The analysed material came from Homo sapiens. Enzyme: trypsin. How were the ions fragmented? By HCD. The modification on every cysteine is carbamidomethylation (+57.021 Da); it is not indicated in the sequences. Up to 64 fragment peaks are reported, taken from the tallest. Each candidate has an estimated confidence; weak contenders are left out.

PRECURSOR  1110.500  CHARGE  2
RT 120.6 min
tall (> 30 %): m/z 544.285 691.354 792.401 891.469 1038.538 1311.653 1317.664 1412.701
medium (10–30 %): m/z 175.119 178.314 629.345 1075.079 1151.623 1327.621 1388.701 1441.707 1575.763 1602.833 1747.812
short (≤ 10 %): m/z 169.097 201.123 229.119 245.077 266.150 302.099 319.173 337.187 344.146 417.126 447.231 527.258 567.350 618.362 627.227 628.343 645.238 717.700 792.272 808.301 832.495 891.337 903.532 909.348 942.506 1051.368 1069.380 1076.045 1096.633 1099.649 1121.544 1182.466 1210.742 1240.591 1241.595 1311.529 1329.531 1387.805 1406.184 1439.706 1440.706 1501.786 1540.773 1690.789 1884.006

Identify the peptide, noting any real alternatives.
VEDEGN(deam)YTCLFVTFPQGSR [high, 99%]

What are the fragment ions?
y1 175.119 | a2 201.123 | b2 229.119 | internal ED 245.077 | internal DEG 302.099 | y3 319.173 | b3 344.146 | internal DEGN(deam) 417.126 | y4 447.231 | y5-NH3 527.258 | y5 544.285 | b6-H2O 627.227 | b6 645.238 | y6 691.354 | y7 792.401 | b7 808.301 | b8-H2O 891.337 | y8 891.469 | b8 909.348 | y9 1038.538 | b9-H2O 1051.368 | b9 1069.380 | y10 1151.623 | b10 1182.466 | b11-H2O 1311.529 | y11 1311.653 | b11 1329.531 | y12 1412.701 | y13 1575.763 | y14 1690.789 | y15 1747.812

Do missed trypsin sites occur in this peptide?
The peptide contains none.

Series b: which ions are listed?
b2, b3, b6, b7, b8, b9, b10 and b11.

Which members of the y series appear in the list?
y1, y3, y4, y5, y6, y7, y8, y9, y10, y11, y12, y13, y14 and y15.